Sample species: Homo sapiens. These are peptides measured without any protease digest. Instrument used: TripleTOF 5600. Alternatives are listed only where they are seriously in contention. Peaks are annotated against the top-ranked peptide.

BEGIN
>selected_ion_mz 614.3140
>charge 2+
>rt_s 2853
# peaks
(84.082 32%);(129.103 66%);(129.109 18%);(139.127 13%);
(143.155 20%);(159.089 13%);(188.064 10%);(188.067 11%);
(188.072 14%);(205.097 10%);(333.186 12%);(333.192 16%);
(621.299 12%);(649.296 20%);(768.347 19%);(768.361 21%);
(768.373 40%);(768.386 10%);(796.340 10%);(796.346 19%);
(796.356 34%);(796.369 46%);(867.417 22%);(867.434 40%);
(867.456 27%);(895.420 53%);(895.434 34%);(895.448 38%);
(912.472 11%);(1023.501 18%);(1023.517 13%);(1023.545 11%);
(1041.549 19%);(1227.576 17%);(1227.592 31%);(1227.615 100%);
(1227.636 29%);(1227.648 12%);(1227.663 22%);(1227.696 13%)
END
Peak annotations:
| m/z | ion |
|---|---|
| 1227.62 | parent |
| 867.43 | a7 |
| 796.36 | b6 |
| 895.43 | b7 |
| 84.08 | immonium K-17 |
| 649.30 | b5 |
| 333.19 | y2 |
| 1023.52 | b8 |
| 159.09 | immonium W |
| 621.30 | a5 |
| 205.10 | y1 |
Best match: SEREFFVKW
Reliability: fairly high, 90%
Modifications: none | Chemical formula: C59H82N14O15 | Monoisotopic mass: 1226.6084 Da | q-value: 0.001 | Organism: Homo sapiens | Observed mass: 1226.613 Da | Order not shown by the fragments: S1-F5